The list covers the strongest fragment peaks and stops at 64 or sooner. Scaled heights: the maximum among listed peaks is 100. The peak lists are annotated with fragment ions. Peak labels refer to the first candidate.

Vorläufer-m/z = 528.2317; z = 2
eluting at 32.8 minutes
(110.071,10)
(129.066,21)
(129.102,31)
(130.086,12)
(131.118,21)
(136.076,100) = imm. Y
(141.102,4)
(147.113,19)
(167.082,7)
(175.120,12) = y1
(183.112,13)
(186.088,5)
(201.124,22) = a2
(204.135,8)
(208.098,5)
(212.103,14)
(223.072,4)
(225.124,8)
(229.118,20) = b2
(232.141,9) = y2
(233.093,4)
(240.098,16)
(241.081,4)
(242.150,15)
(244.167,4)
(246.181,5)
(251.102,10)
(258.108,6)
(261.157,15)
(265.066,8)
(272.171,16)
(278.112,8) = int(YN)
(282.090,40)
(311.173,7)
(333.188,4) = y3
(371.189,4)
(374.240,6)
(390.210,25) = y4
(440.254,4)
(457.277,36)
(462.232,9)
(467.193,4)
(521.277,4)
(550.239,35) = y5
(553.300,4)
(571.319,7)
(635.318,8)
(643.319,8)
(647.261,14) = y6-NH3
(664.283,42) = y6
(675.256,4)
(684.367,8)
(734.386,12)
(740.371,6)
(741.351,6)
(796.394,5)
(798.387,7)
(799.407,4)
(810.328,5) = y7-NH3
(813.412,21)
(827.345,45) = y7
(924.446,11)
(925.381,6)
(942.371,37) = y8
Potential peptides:
1. LDYNC(+57.02)GTGR (prob. 0.99)
Formula: C42H66N14O16S | Calculated monoisotopic mass: 1054.4502 Da | Mass error: -1.3 ppm | Cleavages seen: 8 of 8 | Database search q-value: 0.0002 | From protein: Kinetochore protein SPC25 (SPC25, H9JCI6) | Position in protein: 49-57 | Protein's organism: Bombyx mori | Observed mass: 1054.449 Da

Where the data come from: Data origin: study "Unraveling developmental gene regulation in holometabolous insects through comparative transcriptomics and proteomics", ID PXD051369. The sample was taken from Bombyx mori. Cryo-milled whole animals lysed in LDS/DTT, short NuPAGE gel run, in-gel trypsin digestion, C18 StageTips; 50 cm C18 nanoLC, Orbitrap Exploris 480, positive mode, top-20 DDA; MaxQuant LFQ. The sample: material: whole animal; time: egg, freshly laid (white); stage: egg. Peptides were produced with trypsin as the protease. Fragmentation by HCD; spectra measured on Orbitrap Exploris 480.